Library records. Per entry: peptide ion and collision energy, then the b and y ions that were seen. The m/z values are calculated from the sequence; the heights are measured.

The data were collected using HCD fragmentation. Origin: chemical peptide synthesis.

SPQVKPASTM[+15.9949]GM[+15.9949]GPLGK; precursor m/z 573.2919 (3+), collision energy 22
147.1128 [8%] = y1
185.0921 [51%] = b2
204.1343 [57%] = y2
309.6676 [1%] = y6++
313.1506 [15%] = b3
317.2183 [3%] = y3
319.1870 [1%] = b6++
338.1783 [8%] = y7++
354.7056 [7%] = b7++
398.2216 [5%] = b8++
411.6960 [33%] = y8++
412.2191 [36%] = b4
414.2711 [6%] = y4
448.7455 [17%] = b9++
462.2199 [34%] = y9++
471.2926 [22%] = y5
505.7359 [11%] = y10++
522.2631 [34%] = b10++
550.7739 [9%] = b11++
589.7808 [35%] = y12++
618.3279 [7%] = y6
624.2916 [12%] = b12++
652.8023 [7%] = b13++
653.8283 [75%] = y13++
675.3494 [58%] = y7
701.3287 [3%] = b14++
703.3625 [82%] = y14++
708.4039 [10%] = b7
757.8707 [30%] = b15++
767.3918 [100%] = y15++
786.3815 [6%] = b16++
795.4359 [14%] = b8
815.9182 [4%] = y16++
822.3848 [21%] = y8
896.4836 [10%] = b9
923.4325 [3%] = y9
1010.4645 [3%] = y10
1043.5190 [1%] = b10
1178.5544 [3%] = y12

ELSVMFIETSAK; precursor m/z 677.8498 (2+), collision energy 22
147.1128 [2%] = y1
218.1499 [3%] = y2
243.1339 [24%] = b2
305.1819 [5%] = y3
330.1660 [12%] = b3
406.2296 [9%] = y4
429.2344 [8%] = b4
463.7362 [6%] = y8++
513.2704 [4%] = y9++
535.2722 [25%] = y5
556.7864 [5%] = y10++
560.2748 [6%] = b5
648.3563 [32%] = y6
795.4247 [82%] = y7
926.4652 [100%] = y8
1025.5336 [20%] = y9
1112.5657 [67%] = y10

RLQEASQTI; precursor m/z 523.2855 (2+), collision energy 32
132.1019 [31%] = y1
233.1496 [62%] = y2
264.1505 [5%] = b4++
270.1924 [4%] = b2
299.6690 [7%] = b5++
343.1850 [9%] = b6++
398.2510 [13%] = b3
407.2143 [1%] = b7++
457.7382 [10%] = b8++
527.2936 [39%] = b4
598.3307 [56%] = b5
685.3628 [49%] = b6
813.4213 [100%] = b7
914.4690 [21%] = b8

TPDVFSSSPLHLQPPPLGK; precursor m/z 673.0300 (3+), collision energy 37
147.1128 [12%] = y1
199.1077 [17%] = b2
204.1343 [33%] = y2
314.1347 [57%] = b3
317.2183 [4%] = y3
413.2031 [17%] = b4
414.2711 [24%] = y4
493.7927 [8%] = y9++
511.3239 [46%] = y5
550.3348 [1%] = y10++
560.2715 [3%] = b5
584.7853 [4%] = b11++
598.8611 [8%] = y11++
608.3766 [100%] = y6
641.3273 [3%] = b12++
642.3771 [3%] = y12++
647.3035 [2%] = b6
685.8932 [4%] = y13++
705.3566 [8%] = b13++
729.4092 [9%] = y14++
736.4352 [4%] = y7
753.8830 [1%] = b14++
802.9434 [5%] = y15++
821.3676 [1%] = b8
849.5193 [5%] = y8
852.4776 [3%] = y16++
909.9911 [2%] = y17++
986.5782 [5%] = y9
1031.5044 [3%] = b10
1099.6622 [1%] = y10
1168.5634 [1%] = b11
1196.7150 [4%] = y11
1281.6473 [1%] = b12
1283.7471 [1%] = y12
1409.7059 [1%] = b13
1457.8110 [1%] = y14

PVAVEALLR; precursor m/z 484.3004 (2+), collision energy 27
175.1190 [3%] = y1
197.1284 [40%] = b2
268.1656 [24%] = b3
288.2030 [2%] = y2
350.7213 [1%] = y6++
367.2340 [7%] = b4
401.2871 [2%] = y3
435.7740 [1%] = y8++
472.3242 [10%] = y4
496.2766 [2%] = b5
567.3137 [1%] = b6
601.3668 [24%] = y5
680.3978 [1%] = b7
700.4352 [21%] = y6
771.4723 [100%] = y7
793.4818 [1%] = b8
870.5407 [18%] = y8

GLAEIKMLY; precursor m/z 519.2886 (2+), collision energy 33
171.1128 [100%] = b2
182.0812 [82%] = y1
242.1499 [32%] = b3
295.1652 [20%] = y2
371.1925 [22%] = b4
426.2057 [7%] = y3
484.2766 [26%] = b5
554.3007 [62%] = y4
667.3848 [48%] = y5
743.4120 [45%] = b7
796.4274 [17%] = y6
856.4961 [22%] = b8
867.4645 [36%] = y7

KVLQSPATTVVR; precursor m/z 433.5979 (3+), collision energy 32
175.1190 [100%] = y1
228.1707 [6%] = b2
274.1874 [53%] = y2
341.2547 [7%] = b3
372.2242 [16%] = y7++
373.2558 [52%] = y3
474.3035 [76%] = y4
556.3453 [53%] = b5
575.3511 [85%] = y5
646.3882 [39%] = y6
724.4352 [7%] = b7
743.4410 [20%] = y7

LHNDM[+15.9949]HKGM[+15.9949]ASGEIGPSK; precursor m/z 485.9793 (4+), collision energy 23
147.1128 [4%] = y1
166.1024 [2%] = y3++
194.6132 [8%] = y4++
234.1448 [3%] = y2
251.1503 [25%] = b2
251.1552 [25%] = y5++
315.6765 [1%] = y6++
331.1976 [21%] = y3
344.1872 [3%] = y7++
365.1932 [1%] = b3
366.1603 [1%] = b9+++
382.6609 [1%] = b6++
387.7032 [3%] = y8++
388.2191 [87%] = y4
389.8393 [7%] = b10+++
418.8500 [30%] = b11+++
437.8571 [6%] = b12+++
480.2201 [14%] = b4
480.8713 [53%] = b13+++
487.8990 [17%] = y14+++
501.3031 [51%] = y5
518.5660 [5%] = b14+++
537.5732 [5%] = b15+++
548.7368 [3%] = b9++
564.2556 [10%] = y16+++
584.2553 [11%] = b10++
589.2977 [2%] = y12++
609.9420 [13%] = y17+++
627.7714 [11%] = b11++
630.3457 [10%] = y6
656.2820 [17%] = b12++
657.8271 [1%] = y13++
687.3672 [48%] = y7
720.8033 [100%] = b13++
774.3992 [5%] = y8
777.3454 [6%] = b14++
805.8561 [3%] = b15++